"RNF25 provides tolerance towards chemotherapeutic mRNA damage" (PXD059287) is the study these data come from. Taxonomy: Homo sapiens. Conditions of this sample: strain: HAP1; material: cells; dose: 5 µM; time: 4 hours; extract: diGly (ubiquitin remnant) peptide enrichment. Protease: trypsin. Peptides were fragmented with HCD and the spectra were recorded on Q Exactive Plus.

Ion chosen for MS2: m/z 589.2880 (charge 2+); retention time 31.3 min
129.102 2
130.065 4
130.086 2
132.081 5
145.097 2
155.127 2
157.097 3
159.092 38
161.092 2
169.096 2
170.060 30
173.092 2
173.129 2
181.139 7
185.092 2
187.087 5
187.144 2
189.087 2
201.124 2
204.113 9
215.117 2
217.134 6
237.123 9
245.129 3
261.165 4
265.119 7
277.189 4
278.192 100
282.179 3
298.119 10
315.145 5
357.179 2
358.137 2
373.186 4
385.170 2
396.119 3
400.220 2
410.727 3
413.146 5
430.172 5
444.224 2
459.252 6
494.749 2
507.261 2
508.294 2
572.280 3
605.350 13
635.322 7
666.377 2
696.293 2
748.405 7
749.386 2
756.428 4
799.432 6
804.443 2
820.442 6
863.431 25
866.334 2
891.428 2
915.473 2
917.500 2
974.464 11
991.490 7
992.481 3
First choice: WQDIQNDPR[+6.0201] (confidence 99%)
Formula: C44[13C]6H74N16O17; Calculated monoisotopic mass: 1176.5619 Da; Error: -0.4 ppm; Backbone bonds with an ion: 7 of 8; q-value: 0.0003; Order not shown by the fragments: N6-D7
Peak identities:
181.139,y(1)+
278.192,y(2)+
507.261,y(4)+
635.322,y(5)+
748.405,y(6)+
863.431,y(7)+
991.490,y(8)+
315.145,b(2)+
430.172,b(3)+
261.165,y(2)-NH3+
245.129,y(4)-H2O++
974.464,y(8)-NH3+
298.119,b(2)-NH3+
413.146,b(3)-NH3+
357.179,internal QDI
358.137,internal QND
159.092,immonium W